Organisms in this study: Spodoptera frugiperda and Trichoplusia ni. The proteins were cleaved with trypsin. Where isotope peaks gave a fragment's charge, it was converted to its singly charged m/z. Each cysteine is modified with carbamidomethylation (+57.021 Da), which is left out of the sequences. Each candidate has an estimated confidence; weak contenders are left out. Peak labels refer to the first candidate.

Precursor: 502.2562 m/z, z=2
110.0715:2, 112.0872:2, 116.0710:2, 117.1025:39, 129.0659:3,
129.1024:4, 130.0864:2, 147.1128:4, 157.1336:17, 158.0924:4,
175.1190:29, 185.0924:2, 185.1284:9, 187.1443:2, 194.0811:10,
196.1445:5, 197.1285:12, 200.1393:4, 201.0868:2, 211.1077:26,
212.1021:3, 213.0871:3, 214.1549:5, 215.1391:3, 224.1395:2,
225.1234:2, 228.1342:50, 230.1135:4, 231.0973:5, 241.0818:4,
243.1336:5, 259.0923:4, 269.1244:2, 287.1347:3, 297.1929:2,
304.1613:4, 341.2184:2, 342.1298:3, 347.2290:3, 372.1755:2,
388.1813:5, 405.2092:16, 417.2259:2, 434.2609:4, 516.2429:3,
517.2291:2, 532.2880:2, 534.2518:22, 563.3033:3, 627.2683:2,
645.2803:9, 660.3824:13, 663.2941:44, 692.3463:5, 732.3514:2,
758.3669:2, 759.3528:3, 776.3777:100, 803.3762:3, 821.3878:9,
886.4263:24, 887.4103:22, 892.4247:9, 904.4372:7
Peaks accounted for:
ion	m/z
y1+	175.12
y2+	304.16
y3+	405.21
y4+	534.25
y5+	663.29
y6+	776.38
y7+	904.44
b2+	228.13
b3+	341.22
y1-NH3+	158.09
y2-NH3+	287.13
y3-NH3+	388.18
y4-H2O+	516.24
y4-NH3+	517.23
y5-H2O+	645.28
y6-H2O+	758.37
y6-NH3+	759.35
y7-H2O+	886.43
y7-NH3+	887.41
b2-NH3+	211.11
a2+	200.14
internal-ET-H2O	213.09
internal-IE-CO	215.14
internal-IE-H2O	225.12
internal-ET	231.10
internal-EE-H2O	241.08
internal-IE	243.13
internal-EE	259.09
internal-IEE	372.18
Imm-R-NH3	112.09
Possible identities:
1) VQIEETER (99%)
PTMs: none; Monoisotopic mass: 1002.4982 Da; Precursor mass error: -0.3 ppm; Matched intensity: 68%; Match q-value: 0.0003; Neutral mass: 1002.498 Da; Residues whose order the peaks leave open: none